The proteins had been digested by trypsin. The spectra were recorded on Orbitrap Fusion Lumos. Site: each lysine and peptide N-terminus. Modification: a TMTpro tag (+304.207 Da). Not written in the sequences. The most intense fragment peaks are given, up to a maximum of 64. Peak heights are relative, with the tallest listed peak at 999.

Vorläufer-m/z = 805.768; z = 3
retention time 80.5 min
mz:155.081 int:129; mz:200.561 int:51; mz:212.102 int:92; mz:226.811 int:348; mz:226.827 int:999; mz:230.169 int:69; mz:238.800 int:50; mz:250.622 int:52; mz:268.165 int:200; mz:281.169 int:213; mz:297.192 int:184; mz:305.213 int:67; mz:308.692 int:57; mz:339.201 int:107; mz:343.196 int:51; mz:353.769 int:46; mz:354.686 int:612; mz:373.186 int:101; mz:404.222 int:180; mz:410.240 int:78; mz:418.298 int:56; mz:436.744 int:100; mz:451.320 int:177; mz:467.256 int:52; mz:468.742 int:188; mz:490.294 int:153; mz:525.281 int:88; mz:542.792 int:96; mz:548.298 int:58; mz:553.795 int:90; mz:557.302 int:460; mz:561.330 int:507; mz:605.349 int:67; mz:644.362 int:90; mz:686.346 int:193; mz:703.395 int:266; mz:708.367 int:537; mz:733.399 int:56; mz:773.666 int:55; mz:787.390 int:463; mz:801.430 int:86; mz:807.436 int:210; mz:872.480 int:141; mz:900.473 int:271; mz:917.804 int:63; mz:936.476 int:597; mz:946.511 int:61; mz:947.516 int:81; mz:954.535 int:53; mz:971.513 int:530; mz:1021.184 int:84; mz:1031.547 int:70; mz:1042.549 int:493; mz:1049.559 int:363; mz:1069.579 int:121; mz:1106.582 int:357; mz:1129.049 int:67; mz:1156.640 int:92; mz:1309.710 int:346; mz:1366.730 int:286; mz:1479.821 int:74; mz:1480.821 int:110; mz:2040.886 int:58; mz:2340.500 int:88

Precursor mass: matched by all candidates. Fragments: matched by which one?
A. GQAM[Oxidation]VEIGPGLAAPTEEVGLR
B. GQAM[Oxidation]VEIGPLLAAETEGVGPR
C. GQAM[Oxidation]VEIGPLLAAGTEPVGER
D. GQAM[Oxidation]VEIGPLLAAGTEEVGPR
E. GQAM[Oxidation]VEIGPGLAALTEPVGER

E, sequence GQAM[Oxidation]VEIGPGLAALTEPVGER. Per candidate, the matched b and y ions number 13 for A, 10 for B, 13 for C, 13 for D and 16 for E.

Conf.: 0.99
Explained peaks: 557.302 (y5), 686.346 (y6), 787.390 (y7), 900.473 (y8), 971.513 (y9), 1042.549 (y10), 1309.710 (y13), 1366.730 (y14), 1479.821 (y15), 490.294 (b2), 561.330 (b3), 708.367 (b4), 807.436 (b5), 936.476 (b6), 1049.559 (b7), 1106.582 (b8), 872.480 (b6-CH4SO), 1031.547 (b7-H2O), 155.081 (int. GP), 212.102 (int. GPG), 268.165 (int. IGP), 339.201 (int. PGLA), 410.240 (int. PGLAA), 305.213 (whole tag), 1480.821 (y15 isotope)